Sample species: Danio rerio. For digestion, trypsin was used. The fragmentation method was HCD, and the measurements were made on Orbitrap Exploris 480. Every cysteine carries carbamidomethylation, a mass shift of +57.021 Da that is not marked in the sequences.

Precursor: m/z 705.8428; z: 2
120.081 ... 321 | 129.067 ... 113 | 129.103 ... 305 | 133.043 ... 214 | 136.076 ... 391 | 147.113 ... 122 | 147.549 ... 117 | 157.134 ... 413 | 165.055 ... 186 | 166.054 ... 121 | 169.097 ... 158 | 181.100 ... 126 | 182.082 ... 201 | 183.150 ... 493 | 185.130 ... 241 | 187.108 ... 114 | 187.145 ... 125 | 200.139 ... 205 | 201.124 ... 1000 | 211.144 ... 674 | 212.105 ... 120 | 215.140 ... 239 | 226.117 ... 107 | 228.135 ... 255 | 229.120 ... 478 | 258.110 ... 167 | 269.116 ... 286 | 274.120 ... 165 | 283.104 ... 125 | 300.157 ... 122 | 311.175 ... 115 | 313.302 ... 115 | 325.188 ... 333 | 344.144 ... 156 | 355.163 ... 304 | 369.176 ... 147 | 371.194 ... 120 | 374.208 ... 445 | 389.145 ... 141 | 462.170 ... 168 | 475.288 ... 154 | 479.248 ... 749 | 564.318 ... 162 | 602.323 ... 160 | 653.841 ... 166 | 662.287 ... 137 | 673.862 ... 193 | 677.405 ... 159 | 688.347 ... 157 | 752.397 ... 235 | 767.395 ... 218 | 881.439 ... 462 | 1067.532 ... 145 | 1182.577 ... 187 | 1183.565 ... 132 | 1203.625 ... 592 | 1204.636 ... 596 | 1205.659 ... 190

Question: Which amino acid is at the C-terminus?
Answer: Lysine, written K.

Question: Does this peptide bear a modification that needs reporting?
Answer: No reportable modification.

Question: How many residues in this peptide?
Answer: Its length is 12 residues.

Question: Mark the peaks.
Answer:
* 147.113 = y1
* 475.288 = y4
* 767.395 = y6
* 881.439 = y7
* 1067.532 = y9
* 1182.577 = y10
* 229.120 = b2
* 344.144 = b3
* 129.103 = y1-H2O
* 201.124 = a2
* 136.076 = imm. Y

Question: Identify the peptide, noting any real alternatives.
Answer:
1) DLDSVNYENTLK (99%)

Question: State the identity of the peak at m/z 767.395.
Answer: The ion y6 gives the peak at m/z 767.395; it corresponds to the last 6 residues (YENTLK), charge 1+.

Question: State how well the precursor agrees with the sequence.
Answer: The computed m/z is 705.8410; the error is therefore +2.6 ppm.

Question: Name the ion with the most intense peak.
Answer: The ion a2 accounts for m/z 201.124: the first 2 residues (DL), charge 1+, minus CO.

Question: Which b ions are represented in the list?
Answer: b2 and b3.